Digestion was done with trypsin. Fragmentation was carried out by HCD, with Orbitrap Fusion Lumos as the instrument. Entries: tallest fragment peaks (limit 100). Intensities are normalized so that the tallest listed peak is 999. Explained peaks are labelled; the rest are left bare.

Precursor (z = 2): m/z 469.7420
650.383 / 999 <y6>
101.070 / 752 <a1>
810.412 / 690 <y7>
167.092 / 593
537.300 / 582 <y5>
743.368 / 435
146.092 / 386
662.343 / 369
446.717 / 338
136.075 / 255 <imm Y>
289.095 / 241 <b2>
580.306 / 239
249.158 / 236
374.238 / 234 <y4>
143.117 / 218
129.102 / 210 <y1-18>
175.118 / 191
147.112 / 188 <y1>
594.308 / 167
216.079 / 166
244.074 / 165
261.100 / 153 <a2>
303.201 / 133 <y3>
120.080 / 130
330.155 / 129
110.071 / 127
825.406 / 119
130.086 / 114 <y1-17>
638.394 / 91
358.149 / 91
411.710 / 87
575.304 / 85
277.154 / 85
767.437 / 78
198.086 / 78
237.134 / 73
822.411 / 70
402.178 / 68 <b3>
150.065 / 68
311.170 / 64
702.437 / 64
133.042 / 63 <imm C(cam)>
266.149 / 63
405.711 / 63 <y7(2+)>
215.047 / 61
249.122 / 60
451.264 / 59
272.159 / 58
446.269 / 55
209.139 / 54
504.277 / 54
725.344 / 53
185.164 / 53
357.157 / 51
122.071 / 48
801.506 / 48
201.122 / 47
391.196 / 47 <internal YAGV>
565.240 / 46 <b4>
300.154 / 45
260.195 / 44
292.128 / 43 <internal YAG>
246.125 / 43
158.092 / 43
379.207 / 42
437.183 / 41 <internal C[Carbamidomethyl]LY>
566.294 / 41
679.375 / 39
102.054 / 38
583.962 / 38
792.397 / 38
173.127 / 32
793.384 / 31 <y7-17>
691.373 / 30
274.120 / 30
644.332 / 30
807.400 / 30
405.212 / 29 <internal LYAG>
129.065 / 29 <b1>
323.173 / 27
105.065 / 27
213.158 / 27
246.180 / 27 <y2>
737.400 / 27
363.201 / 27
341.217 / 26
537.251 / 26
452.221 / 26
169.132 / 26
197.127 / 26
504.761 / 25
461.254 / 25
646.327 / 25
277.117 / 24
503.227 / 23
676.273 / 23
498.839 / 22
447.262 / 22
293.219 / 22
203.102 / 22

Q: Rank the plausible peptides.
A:
1. [Carbamidomethyl]-AC[Carbamidomethyl]LYAGVK, probability 90%